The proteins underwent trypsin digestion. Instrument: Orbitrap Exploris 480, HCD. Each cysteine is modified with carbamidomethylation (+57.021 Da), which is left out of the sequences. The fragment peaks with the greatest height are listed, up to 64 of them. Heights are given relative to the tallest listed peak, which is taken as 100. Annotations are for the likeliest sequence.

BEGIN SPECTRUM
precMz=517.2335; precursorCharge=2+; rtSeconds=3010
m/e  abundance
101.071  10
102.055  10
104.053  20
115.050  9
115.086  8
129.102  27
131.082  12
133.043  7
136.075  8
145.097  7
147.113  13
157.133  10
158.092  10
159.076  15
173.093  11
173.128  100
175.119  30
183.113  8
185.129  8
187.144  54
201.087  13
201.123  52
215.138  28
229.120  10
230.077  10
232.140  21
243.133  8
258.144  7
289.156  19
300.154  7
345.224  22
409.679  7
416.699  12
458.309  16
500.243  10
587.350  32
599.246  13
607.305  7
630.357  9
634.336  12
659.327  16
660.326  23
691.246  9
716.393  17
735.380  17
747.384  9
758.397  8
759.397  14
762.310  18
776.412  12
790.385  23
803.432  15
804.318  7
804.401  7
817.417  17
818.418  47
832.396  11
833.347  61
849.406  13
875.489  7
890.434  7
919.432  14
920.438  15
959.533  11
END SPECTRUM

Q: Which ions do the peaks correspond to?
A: 147.113 (y1); 599.246 (y4); 762.310 (y5); 833.347 (y6); 201.123 (b2); 129.102 (y1-H2O); 258.144 (y2-H2O); 183.113 (b2-H2O); 173.128 (a2); 102.055 (E immonium); 133.043 (C(cam) immonium); 136.075 (Y immonium)

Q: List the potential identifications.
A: SLAYCYEK, probability 0.98
Probable second peptide in the scan: GGDSEEIIGR (2+, m/z 516.75): 115.050 (b2); 175.119 (y1); 230.077 (b3); 232.140 (y2); 345.224 (y3); 458.309 (y4); 587.350 (y5); 716.393 (y6)